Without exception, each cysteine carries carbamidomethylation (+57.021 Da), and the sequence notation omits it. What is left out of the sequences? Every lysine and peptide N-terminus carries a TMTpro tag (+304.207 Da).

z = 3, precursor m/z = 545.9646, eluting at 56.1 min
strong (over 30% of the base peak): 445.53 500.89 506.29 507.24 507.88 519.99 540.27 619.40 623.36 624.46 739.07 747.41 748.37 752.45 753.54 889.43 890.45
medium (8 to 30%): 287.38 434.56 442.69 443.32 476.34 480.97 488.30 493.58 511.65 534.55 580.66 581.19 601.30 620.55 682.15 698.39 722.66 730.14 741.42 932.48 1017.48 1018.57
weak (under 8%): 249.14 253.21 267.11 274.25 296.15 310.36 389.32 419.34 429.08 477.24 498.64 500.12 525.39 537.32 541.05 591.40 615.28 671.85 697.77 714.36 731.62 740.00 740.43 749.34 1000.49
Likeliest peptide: NSIQHEFSLTR (firm)
Chemical formula: C65[13C]7H115N19[15N]2O22; Calculated mass: 1634.8701 Da; Share of listed intensity explained: 56%; Protein's organism: Mus musculus
What each peak is:
y3 389.32
b1 419.34
b5^2+ 442.69
y7^2+ 445.53
y4 476.34
y4 M+1 477.24
b2-H2O 488.30
b2 506.29
b6^2+ 507.24
precursor-H2O^3+ 540.27
b7^2+ 581.19
a3 591.40
b3-H2O or y10-NH3^2+ 601.30
b3 619.40
b3 M+1 620.55
y5 623.36
b9-H2O^2+ 671.85
b10^2+ 731.62
b4 747.41
b4 M+1 748.37
y6 752.45
y6 M+1 753.54
y7 889.43
y8-NH3 1000.49
y8 1017.48

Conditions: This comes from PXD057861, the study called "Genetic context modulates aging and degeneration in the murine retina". Sample origin: Mus musculus. Sample details: material: retina; mixed conditions: nine mouse strains at 4, 12 and 18 months, both sexes, plus pooled carrier channel. The peptides come from proteins digested with trypsin. Instrument and fragmentation method: Orbitrap Eclipse, CID. Fragment masses are of low resolution, good to about 0.5 m/z.